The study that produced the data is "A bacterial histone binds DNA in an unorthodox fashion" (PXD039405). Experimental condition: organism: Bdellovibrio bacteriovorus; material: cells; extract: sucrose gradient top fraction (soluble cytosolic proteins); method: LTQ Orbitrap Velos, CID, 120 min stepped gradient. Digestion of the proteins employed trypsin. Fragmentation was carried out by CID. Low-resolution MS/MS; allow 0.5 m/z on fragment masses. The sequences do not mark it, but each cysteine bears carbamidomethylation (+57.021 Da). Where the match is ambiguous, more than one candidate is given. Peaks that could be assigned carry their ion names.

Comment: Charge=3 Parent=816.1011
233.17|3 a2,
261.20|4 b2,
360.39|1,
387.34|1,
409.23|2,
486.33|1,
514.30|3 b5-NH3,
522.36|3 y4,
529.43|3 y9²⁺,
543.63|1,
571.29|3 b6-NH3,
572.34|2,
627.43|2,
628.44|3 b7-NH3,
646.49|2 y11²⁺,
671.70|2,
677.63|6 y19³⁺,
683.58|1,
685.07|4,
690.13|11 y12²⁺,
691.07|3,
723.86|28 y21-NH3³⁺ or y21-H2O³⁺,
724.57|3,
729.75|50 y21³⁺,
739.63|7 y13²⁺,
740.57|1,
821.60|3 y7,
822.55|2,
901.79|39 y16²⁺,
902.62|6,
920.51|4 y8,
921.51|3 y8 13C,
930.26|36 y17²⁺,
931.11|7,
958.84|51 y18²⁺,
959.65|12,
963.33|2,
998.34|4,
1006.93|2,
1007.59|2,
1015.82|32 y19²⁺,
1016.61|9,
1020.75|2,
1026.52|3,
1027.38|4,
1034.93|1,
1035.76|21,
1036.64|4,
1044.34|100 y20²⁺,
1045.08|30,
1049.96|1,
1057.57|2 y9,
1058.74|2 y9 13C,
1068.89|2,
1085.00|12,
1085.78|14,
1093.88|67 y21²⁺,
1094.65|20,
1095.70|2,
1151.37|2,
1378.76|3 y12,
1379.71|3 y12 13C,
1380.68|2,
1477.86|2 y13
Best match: LFVGNGGPNLVSSFHVIGEIFDK, probability 0.99
Modified residues: none
Molecular formula: C114H172N28O32
Theoretical neutral mass: 2445.2692 Da
Precursor mass error: +5.0 ppm
Bond coverage: 13 of 22
Order not fixed by the main ion series: L1-F2, P8-L10, S13-F14, I17-E19, I20-K23